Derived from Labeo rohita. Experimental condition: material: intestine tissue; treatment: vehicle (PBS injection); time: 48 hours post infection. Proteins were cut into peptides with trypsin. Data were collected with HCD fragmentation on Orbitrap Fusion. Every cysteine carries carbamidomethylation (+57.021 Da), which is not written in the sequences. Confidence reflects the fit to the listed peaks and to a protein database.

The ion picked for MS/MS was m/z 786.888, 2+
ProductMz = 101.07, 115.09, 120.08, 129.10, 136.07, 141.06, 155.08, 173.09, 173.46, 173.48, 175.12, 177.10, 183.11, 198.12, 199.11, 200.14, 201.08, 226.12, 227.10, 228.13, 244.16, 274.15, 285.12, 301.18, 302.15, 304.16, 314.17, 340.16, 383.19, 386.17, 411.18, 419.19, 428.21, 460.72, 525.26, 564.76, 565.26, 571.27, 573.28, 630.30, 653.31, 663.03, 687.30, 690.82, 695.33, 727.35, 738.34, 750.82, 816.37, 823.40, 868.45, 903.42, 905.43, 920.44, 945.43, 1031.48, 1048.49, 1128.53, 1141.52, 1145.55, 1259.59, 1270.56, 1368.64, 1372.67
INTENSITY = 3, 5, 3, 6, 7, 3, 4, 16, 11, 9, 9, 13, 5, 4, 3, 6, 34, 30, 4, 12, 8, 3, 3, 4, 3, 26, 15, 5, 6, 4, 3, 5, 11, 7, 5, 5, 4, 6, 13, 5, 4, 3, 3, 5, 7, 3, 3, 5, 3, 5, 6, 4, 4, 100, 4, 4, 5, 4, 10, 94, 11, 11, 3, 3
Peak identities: 175.12 -> y_1, 304.16 -> y_2, 419.19 -> y_3, 695.33 -> y_5, 823.40 -> y_6, 920.44 -> y_7, 460.72 -> y_7(2+), 1048.49 -> y_8, 1145.55 -> y_9, 573.28 -> y_9(2+), 1259.59 -> y_10, 630.30 -> y_10(2+), 1372.67 -> y_11, 201.08 -> b_2, 314.17 -> b_3, 428.21 -> b_4, 525.26 -> b_5, 653.31 -> b_6, 903.42 -> y_7-NH3, 1031.48 -> y_8-NH3, 1128.53 -> y_9-NH3, 564.76 -> y_9-NH3(2+), 411.18 -> b_4-NH3, 173.09 -> a_2, 198.12 -> PQ-CO internal, 200.14 -> LN-CO internal, 226.12 -> PQ internal, 228.13 -> LN internal, 340.16 -> NPQ internal, 101.07 -> imm Q, 136.07 -> imm Y
Assignment: AELNPQPQYIDER
Est. probability: 0.99
Mods: none; Theoretical neutral mass: 1571.7580 Da; Matched intensity: 73%; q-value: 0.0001; Order not fixed by the main ion series: A1-E2, Y9-I10